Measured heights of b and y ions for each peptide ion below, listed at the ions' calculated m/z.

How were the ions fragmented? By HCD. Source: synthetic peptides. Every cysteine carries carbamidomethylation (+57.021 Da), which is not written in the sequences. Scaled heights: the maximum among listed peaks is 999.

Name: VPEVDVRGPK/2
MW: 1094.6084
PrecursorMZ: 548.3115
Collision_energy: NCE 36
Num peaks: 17
147.113 13 y(1)
197.128 66 b(2)
244.166 13 y(2)
278.682 5 y(5)++
301.187 36 y(3)
326.171 93 b(3)
336.195 3 y(6)++
385.730 36 y(7)++
450.251 40 y(8)++
457.288 31 y(4)
498.777 999 y(9)++
540.266 16 b(5)
556.357 296 y(5)
671.383 212 y(6)
770.452 336 y(7)
899.495 369 y(8)
996.547 118 y(9)

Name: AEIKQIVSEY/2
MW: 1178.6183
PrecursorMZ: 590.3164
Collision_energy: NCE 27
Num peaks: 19
182.081 999 y(1)
201.087 334 b(2)
311.124 126 y(2)
314.171 75 b(3)
342.208 33 b(6)++
391.742 71 b(7)++
398.156 314 y(3)
435.258 92 b(8)++
442.266 52 b(4)
490.277 13 y(8)++
497.224 72 y(4)
499.779 17 b(9)++
570.325 229 b(5)
683.409 657 b(6)
782.477 824 b(7)
866.462 178 y(7)
869.509 336 b(8)
979.546 203 y(8)
998.552 367 b(9)

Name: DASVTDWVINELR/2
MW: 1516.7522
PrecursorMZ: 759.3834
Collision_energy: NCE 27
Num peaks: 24
175.119 90 y(1)
187.071 164 b(2)
274.103 332 b(3)
288.203 108 y(2)
373.172 102 b(4)
417.246 77 y(3)
465.264 16 y(7)++
474.219 107 b(5)
531.289 338 y(4)
573.301 26 y(9)++
589.246 72 b(6)
622.835 18 y(10)++
644.373 571 y(5)
666.351 10 y(11)++
743.441 476 y(6)
775.326 68 b(7)
874.394 66 b(8)
929.520 403 y(7)
987.478 15 b(9)
1044.547 443 y(8)
1145.595 999 y(9)
1230.564 11 b(11)
1244.663 102 y(10)
1331.695 58 y(11)

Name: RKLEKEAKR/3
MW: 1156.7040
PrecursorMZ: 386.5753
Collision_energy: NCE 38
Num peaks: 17
143.105 8 b(2)++
175.119 999 y(1)
199.647 13 b(3)++
264.169 41 b(4)++
285.203 77 b(2)
303.214 79 y(2)
328.216 39 b(5)++
374.251 267 y(3)
392.737 19 b(6)++
398.287 48 b(3)
492.303 10 b(8)++
501.309 371 y(8)++
527.330 119 b(4)
631.389 78 y(5)
655.425 30 b(5)
760.431 20 y(6)
784.468 9 b(6)

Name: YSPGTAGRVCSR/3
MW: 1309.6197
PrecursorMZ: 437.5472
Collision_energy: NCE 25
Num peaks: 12
175.119 6 y(1)
251.103 101 b(2)
339.179 2 y(5)++
367.690 9 y(6)++
403.208 19 y(7)++
422.182 1 y(3)
453.732 50 y(8)++
482.243 189 y(9)++
521.250 2 y(4)
525.245 3 b(10)++
530.769 999 y(10)++
574.285 146 y(11)++

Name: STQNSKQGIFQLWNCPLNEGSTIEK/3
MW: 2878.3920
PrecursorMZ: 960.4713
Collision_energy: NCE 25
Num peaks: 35
147.113 60 y(1)
189.087 34 b(2)
276.155 72 y(2)
431.188 27 b(4)
490.287 83 y(4)
518.221 99 b(5)
544.285 227 y(10)++
546.278 47 b(10)++
577.319 52 y(5)
610.307 224 b(11)++
624.300 167 y(11)++
634.341 192 y(6)
646.315 36 b(6)
666.849 206 b(12)++
681.322 50 y(12)++
759.889 118 b(13)++
763.383 111 y(7)
774.362 161 y(13)++
774.374 161 b(7)
816.910 54 b(14)++
830.904 65 y(14)++
831.396 149 b(8)
877.426 195 y(8)
896.925 174 b(15)++
944.480 294 b(9)
968.467 43 y(16)++
990.510 63 y(9)
1087.563 999 y(10)
1091.548 142 b(10)
1219.607 111 b(11)
1247.594 304 y(11)
1332.691 224 b(12)
1361.637 421 y(12)
1518.770 37 b(13)
1547.716 167 y(13)

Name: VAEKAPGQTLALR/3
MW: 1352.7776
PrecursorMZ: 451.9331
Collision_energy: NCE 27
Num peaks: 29
171.113 402 b(2)
175.119 111 y(1)
236.666 38 y(4)++
287.190 40 y(5)++
288.203 88 y(2)
298.674 11 b(6)++
300.155 30 b(3)
327.184 10 b(7)++
359.240 554 y(3)
391.214 60 b(8)++
428.250 213 b(4)
428.256 213 y(8)++
441.738 42 b(9)++
463.775 103 y(9)++
472.324 454 y(4)
499.287 104 b(5)
527.822 276 y(10)++
573.372 646 y(5)
592.343 378 y(11)++
596.340 9 b(6)
627.862 754 y(12)++
653.362 87 b(7)
701.430 51 y(6)
758.452 95 y(7)
781.420 118 b(8)
855.505 999 y(8)
882.468 65 b(9)
926.542 283 y(9)
1054.637 14 y(10)